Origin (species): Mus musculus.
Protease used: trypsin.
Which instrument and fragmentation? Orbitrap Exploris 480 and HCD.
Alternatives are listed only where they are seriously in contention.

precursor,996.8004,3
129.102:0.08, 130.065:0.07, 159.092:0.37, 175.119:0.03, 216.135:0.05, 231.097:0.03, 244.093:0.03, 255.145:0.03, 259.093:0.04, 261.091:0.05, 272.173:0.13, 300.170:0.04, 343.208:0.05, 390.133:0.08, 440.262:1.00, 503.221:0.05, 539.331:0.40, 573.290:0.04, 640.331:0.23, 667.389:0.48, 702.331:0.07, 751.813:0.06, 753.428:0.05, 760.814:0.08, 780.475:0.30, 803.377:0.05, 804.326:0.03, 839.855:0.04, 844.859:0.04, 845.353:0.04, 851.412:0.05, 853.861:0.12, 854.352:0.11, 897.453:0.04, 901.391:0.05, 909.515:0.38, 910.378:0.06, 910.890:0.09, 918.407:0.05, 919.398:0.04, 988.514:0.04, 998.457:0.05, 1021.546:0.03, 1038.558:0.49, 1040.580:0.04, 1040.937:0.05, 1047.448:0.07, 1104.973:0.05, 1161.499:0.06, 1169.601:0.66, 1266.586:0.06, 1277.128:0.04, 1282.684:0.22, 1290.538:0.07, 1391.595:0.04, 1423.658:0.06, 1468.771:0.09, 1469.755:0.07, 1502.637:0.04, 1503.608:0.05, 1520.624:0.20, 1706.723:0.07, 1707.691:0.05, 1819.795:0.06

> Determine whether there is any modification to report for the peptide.
No modification to report.

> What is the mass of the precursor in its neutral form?
Taking the proton mass 1.00728 off the m/z and then multiplying by 3 gives 2987.379 Da.

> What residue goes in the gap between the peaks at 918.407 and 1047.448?
The spacing of 129.041 matches glutamate (E), whose residue mass is 129.043.

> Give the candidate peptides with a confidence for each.
VSKEEETDENETEWLMEEIQVPAPR (almost certain, 99%)

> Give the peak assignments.
440.262 is y4, 1169.601 is y10, 1038.558 is y9, 667.389 is y6, 539.331 is y5, 909.515 is y8, 159.092 is W immonium, 780.475 is y7, 1282.684 is y11, 1520.624 is b13, 272.173 is y2, 853.861 is b14(2+), 1468.771 is y12, 390.133 is int(MEE), 760.814 is b13(2+), 702.331 is b6, 1047.448 is b9, 1706.723 is b14, 1290.538 is b11, 1161.499 is b10, 1819.795 is b15, 751.813 is b13-H2O(2+), 1104.973 is b18(2+), 901.391 is b8-NH3, 261.091 is int(ME), 918.407 is b8, 803.377 is b7, 503.221 is int(LMEE), 216.135 is int(SK), 1503.608 is b13-NH3, 343.208 is y3, 845.353 is b14-NH3(2+), 259.093 is int(EE), 1391.595 is b12, 573.290 is b5, 300.170 is int(WL), 844.859 is b14-H2O(2+), 255.145 is y2-NH3, 175.119 is y1, 244.093 is int(EN), 231.097 is int(ET)

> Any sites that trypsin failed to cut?
The sequence shows 1: after K3.

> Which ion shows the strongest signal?
The peak at m/z 440.262 belongs to y4, i.e. the last 4 residues (PAPR), charge 1+.

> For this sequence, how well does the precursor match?
The deviation from the calculated m/z of 996.7975 is +2.9 ppm.

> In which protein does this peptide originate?
Cation-independent mannose-6-phosphate receptor (Igf2r, Q07113), residues 2346 to 2370.